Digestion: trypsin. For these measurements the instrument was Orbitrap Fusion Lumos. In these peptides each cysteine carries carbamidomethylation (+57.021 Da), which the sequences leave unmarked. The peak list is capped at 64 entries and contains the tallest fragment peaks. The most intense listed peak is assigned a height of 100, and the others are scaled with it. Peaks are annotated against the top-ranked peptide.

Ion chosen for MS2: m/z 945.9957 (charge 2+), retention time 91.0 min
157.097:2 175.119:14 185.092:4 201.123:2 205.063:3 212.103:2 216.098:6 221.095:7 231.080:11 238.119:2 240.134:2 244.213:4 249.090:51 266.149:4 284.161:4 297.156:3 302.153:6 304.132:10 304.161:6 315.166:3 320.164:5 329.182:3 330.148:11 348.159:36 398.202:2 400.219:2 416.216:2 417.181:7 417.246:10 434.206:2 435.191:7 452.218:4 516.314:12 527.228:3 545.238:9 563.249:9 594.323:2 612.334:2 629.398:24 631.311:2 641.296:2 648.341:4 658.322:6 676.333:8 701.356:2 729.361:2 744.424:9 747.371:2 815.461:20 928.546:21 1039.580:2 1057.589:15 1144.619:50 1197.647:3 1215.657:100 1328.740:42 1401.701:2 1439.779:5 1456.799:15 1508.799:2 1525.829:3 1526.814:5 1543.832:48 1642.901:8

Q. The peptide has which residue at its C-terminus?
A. Arginine, R.

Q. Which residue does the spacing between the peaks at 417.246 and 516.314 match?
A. That is a gap of 99.068, so it matches valine (V) (residue mass 99.068).

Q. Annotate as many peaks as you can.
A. y1 +R = 175.119, y2 +E = 304.161, y3 +I = 417.246, y4 +V = 516.314, y5 +I = 629.398, y6 +D = 744.424, y7 +A = 815.461, y8 +I = 928.546, y9 +E = 1057.589, y10 +S = 1144.619, y11 +A = 1215.657, y12 +I = 1328.740, y13 +Q = 1456.799, y14 +S = 1543.832, y15 +V = 1642.901, b2 +M[Oxidation]T = 249.090, b3 +V = 348.159, b4 +S = 435.191, b5 +Q = 563.249, b6 +I = 676.333, b7 +A = 747.371, y3-NH3 = 400.219, y9-H2O = 1039.580, y11-H2O = 1197.647, y13-NH3 = 1439.779, y14-H2O = 1525.829, y14-NH3 = 1526.814, b2-CH4SO = 185.092, b2-H2O = 231.080, b3-CH4SO = 284.161, b3-H2O = 330.148, b4-H2O = 417.181, b5-H2O = 545.238, b6-CH4SO = 612.334, b6-H2O = 658.322, b7-H2O = 729.361, a2 = 221.095, a3 = 320.164, a6 = 648.341, internal TV = 201.123, internal SQ = 216.098, internal VSQ-H2O = 297.156, internal VSQ = 315.166, internal SQI = 329.182, internal TVSQ = 416.216

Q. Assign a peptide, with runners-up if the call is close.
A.
1. M[Oxidation]TVSQIASEIADIVIER: confident